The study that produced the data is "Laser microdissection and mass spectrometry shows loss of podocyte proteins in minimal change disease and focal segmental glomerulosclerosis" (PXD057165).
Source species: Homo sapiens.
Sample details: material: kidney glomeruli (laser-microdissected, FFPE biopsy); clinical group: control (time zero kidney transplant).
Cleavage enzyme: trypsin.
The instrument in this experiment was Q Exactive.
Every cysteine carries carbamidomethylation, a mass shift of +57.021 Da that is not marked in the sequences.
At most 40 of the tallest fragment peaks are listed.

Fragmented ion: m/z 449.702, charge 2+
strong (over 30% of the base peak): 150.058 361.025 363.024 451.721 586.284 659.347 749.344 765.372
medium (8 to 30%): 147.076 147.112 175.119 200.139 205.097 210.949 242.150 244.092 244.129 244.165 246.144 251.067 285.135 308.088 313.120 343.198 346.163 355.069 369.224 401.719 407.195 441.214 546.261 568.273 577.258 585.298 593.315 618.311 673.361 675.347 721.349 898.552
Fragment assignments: y1 at 150.058; y2 at 313.120; b2 at 244.129; b3 at 343.198; b6 at 586.284; b7 at 749.344; b6-18 at 568.273; b6-17^2 at 285.135; a7 at 721.349; internal DGA at 244.092
First choice: KDVDGAYM
Confidence in the match: 95%
Mods: none; Chemical formula: C38H59N9O14S; Theoretical neutral mass: 897.3902 Da; Matched intensity: 35%; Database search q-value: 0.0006; Observed mass: 897.389 Da; Cleavage: one end was not made by the enzyme; Stretches of unproven order: K1-D2, D4-A6